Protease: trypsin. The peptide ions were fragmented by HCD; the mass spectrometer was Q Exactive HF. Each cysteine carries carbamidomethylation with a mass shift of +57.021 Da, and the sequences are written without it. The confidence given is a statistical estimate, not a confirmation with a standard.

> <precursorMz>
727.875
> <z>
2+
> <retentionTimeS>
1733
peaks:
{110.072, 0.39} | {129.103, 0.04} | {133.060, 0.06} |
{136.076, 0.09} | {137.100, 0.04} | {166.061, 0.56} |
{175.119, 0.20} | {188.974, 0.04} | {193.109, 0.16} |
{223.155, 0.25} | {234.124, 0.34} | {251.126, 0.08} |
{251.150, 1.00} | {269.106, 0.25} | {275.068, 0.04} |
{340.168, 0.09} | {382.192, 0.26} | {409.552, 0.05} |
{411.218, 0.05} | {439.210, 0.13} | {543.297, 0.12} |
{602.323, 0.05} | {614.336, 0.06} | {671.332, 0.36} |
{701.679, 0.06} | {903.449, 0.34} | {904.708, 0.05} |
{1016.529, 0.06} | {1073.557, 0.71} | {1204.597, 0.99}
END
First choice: IHMGITAENIAER, very high
PTMs: none; Bonds covered: 7 of 12; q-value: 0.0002; Measured neutral mass: 1453.735 Da; Residues whose order the peaks leave open: T6-E8, N9-E12
Identified fragments: 251.150 [b2], 1204.597 [y11], 1073.557 [y10], 110.072 [H immonium], 671.332 [y12++], 903.449 [y8], 382.192 [b3], 269.106 [int(HM)], 223.155 [a2], 175.119 [y1], 439.210 [b4], 1016.529 [y9], 411.218 [a4], 602.323 [y5]